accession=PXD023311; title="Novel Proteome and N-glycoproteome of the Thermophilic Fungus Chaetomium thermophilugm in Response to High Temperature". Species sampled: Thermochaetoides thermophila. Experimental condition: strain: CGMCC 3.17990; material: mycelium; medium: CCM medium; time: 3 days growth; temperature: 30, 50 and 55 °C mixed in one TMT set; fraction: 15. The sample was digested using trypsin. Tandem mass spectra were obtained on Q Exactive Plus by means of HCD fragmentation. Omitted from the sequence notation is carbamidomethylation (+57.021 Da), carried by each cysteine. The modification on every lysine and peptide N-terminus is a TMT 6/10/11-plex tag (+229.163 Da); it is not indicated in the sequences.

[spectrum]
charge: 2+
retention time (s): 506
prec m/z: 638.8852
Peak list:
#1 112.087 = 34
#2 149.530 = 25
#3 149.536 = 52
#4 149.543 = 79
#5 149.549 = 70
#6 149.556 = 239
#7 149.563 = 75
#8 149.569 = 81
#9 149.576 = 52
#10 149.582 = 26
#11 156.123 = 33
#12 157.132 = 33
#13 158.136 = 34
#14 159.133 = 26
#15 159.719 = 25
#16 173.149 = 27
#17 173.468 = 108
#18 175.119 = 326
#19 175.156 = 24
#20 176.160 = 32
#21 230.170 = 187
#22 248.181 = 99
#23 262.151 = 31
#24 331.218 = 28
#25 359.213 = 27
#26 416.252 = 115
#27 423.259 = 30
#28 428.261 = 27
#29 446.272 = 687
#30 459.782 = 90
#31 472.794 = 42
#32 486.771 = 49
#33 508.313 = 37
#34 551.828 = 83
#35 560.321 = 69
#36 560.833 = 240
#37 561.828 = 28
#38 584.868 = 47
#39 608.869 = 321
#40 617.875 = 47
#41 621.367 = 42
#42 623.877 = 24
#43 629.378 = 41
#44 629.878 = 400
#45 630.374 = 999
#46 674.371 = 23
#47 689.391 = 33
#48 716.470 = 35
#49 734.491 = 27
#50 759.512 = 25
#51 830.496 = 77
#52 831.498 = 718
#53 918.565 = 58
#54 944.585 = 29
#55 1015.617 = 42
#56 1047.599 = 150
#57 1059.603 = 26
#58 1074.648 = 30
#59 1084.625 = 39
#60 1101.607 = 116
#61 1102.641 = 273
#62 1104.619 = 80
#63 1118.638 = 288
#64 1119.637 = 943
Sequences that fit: {"EKDIASR": 0.98}
Formula: C49[13C]8H99N13[15N]2O17 | Error: +0.5 ppm | Explained intensity: 51% | Cleavages seen: 6 of 6 | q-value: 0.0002 | Residues whose order the peaks leave open: none
Peak annotations:
immonium R-NH3	112.087
y(1)	175.119
whole tag	230.170
y(2)	262.151
a(1)	331.218
b(1)	359.213
y(4)-H2O	428.261
y(4)	446.272
y(6)^2	459.782
b(4)^2	472.794
b(5)^2	508.313
b(6)^2	551.828
prec-H2O^2	629.878
prec-NH3^2	630.374
b(2)	716.470
b(3)	831.498
y(6)	918.565
b(4)	944.585
b(5)	1015.617
b(6)	1102.641